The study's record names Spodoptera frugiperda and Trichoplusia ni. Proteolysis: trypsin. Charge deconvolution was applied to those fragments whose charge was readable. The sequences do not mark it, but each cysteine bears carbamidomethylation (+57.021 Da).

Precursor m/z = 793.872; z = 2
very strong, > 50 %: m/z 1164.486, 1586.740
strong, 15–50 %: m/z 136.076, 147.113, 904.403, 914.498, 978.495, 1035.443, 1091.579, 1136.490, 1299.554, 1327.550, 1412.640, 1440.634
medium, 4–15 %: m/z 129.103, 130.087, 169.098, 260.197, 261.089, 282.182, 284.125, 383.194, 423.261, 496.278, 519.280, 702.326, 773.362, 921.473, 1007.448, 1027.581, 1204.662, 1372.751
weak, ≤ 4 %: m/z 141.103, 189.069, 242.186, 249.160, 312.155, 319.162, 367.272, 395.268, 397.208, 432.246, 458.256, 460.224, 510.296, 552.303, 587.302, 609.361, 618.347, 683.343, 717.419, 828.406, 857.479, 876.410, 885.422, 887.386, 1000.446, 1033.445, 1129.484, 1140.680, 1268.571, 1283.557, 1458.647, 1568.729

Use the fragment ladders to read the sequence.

Since the precursor at m/z 793.872 has charge 2+, its neutral mass is 1585.729 Da.

Start at 19.018 (water plus a proton) and follow the y series from the C-terminus:
y1 147.113: +128.095 = K
y2 260.197: +113.084 = L/I
y3 423.261: +163.064 = Y
y4 552.303: +129.042 = E
y5 683.343: +131.040 = M
y7 885.422: +202.079 = a gap that fits A + M, or T + T (order open)
y8 1000.446: +115.024 = D
y9 1129.484: +129.038 = E
Taking the last y ion from MH+ leaves 457.25 = an unassigned stretch

b series, read from the N-terminus, beginning at a proton (1.007):
b2 189.069: +188.062 = a gap that fits G + M, or S + T (order open)
b4 458.256: +269.187 = a gap that fits L/I + R (order open)
b5 587.302: +129.046 = E
b6 702.326: +115.024 = D
b7 773.362: +71.036 = A
b8 904.403: +131.041 = M
b9 1035.443: +131.040 = M
b10 1164.486: +129.043 = E
b11 1327.550: +163.064 = Y
b12 1440.634: +113.084 = L/I
The gap from the last b ion to the whole peptide (MH+, less water) is 128.09, which corresponds to K

Putting the steps together: {188.062}{269.187}EDAMMEYLK. This is not a full sequence. Leu and Ile weigh the same, so both are written L.

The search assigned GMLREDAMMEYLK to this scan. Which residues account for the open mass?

Gap 188.062 -> GM (188.062)
Gap 269.187 -> LR (269.185)
The whole peptide comes to 1585.730 Da, against 1585.729 measured.

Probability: 99%
Fragment annotation:
129.103 → y1-H2O
130.087 → y1-NH3
136.076 → imm(Y)
147.113 → y1
189.069 → b2
242.186 → y2-H2O
260.197 → y2
261.089 → internal ME
423.261 → y3
458.256 → b4
552.303 → y4
587.302 → b5
683.343 → y5
702.326 → b6
773.362 → b7
876.410 → a8
885.422 → y7
904.403 → b8
1000.446 → y8
1007.448 → a9
1035.443 → b9
1129.484 → y9
1136.490 → a10
1164.486 → b10
1268.571 → y10-NH3
1299.554 → a11
1327.550 → b11
1412.640 → a12
1440.634 → b12
1586.740 → precursor